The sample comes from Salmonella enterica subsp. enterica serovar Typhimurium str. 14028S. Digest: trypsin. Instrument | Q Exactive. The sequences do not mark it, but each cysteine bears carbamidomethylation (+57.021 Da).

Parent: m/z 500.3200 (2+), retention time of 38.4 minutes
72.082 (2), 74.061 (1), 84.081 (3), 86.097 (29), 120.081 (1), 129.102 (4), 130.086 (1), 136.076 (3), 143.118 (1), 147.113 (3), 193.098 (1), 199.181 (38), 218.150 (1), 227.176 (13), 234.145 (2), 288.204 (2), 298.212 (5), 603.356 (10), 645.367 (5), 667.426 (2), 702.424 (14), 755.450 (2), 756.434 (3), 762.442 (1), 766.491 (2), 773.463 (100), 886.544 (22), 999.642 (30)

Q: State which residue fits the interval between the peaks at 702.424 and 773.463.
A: Observed difference: 71.039. Matching residue: alanine (A). Residue mass: 71.037.

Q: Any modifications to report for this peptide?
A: Nope.

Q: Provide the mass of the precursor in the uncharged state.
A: Subtract 1.00728 from the m/z and multiply the result by 2: 998.625 Da.

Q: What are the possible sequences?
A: LIAVNRVSK [99%]

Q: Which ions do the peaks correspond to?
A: {"y1": 147.113, "y2": 234.145, "y5": 603.356, "y6": 702.424, "y7": 773.463, "y8": 886.544, "b2": 227.176, "b3": 298.212, "b6": 667.426, "b7": 766.491, "y1-H2O": 129.102, "y1-NH3": 130.086, "y7-H2O": 755.450, "y7-NH3": 756.434, "a2": 199.181, "V immonium": 72.082, "K-NH3 immonium": 84.081, "L/I immonium": 86.097}

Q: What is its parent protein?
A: Small ribosomal subunit protein uS5 (rpsE, P0A7W4, Salmonella typhimurium), residues 15 to 23; the same sequence is also encoded elsewhere (other genes: 1).

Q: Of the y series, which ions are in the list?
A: y1, y2, y5, y6, y7 and y8.

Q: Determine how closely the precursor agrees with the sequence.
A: Theoretical m/z = 500.3191, thus error = +1.8 ppm.